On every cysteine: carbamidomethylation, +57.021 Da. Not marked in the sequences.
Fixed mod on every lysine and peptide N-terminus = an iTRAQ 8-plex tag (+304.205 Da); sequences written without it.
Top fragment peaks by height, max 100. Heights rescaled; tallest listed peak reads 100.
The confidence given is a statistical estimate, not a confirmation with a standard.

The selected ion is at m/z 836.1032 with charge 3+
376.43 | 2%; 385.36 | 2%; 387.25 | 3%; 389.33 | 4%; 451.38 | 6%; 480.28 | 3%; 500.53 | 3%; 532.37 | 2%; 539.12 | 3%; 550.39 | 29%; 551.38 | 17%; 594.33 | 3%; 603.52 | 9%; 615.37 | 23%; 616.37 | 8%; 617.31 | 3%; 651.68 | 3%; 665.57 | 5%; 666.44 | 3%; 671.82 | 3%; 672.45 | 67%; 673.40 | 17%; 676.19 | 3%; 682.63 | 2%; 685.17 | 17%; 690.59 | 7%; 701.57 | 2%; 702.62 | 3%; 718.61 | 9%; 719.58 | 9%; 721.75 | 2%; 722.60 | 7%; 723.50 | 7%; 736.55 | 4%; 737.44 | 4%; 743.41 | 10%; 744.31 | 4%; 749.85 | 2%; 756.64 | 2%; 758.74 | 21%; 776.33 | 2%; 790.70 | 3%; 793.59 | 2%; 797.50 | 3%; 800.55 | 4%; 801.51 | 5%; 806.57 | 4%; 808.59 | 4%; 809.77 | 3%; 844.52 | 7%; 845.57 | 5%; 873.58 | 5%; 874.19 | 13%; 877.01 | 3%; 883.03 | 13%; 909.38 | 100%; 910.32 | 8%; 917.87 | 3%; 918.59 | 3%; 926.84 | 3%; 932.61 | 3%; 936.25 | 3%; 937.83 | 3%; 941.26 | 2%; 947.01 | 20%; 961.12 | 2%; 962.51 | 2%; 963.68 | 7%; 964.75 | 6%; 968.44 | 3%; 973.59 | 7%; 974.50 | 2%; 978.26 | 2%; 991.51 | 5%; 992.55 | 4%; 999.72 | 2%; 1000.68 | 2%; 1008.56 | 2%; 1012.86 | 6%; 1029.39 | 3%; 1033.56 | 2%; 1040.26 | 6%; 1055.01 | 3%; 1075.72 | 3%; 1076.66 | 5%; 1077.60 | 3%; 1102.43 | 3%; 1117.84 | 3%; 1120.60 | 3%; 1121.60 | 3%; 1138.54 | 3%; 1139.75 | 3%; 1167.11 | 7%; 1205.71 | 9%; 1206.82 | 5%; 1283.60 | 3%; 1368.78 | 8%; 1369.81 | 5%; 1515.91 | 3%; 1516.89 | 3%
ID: AGFAALQLEYFFTAGPDEVR
Assignment confidence: very high
Molecular formula: C110[13C]7H172N27[15N]O33
Error: +1.2 ppm
Bond coverage: 11 of 19
Observed mass: 2505.288 Da
Order taken from the database: G2-A5, L6-Q7, P16-R20
Identified fragments: {"b1": 376.43, "b9^2+": 603.52, "y5": 615.37, "y5 isotope": 616.37, "y6": 672.45, "y6 isotope": 673.40, "b10^2+": 685.17, "b5": 722.60, "y7": 743.41, "y7 isotope": 744.31, "b11^2+": 758.74, "y8": 844.52, "b14-H2O^2+": 909.38, "b7": 963.68, "y9-H2O": 973.59, "y9": 991.51, "y9 isotope": 992.55, "b8": 1076.66, "b8 isotope": 1077.60, "y10": 1138.54, "b9": 1205.71, "b9 isotope": 1206.82, "b10": 1368.78, "b10 isotope": 1369.81, "b11": 1515.91, "b11 isotope": 1516.89}

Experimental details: The sample comes from Rattus rattus. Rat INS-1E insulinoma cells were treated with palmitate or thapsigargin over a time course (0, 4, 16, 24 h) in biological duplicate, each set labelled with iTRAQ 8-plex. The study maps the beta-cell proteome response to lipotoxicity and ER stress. Recorded for this sample: material: INS-1E insulinoma cells; strain: INS-1E. Enzymatic digestion was performed using trypsin. MS2 spectra: CID, acquired on LTQ Orbitrap Velos. MS2 resolution: low (0.5 m/z tolerance).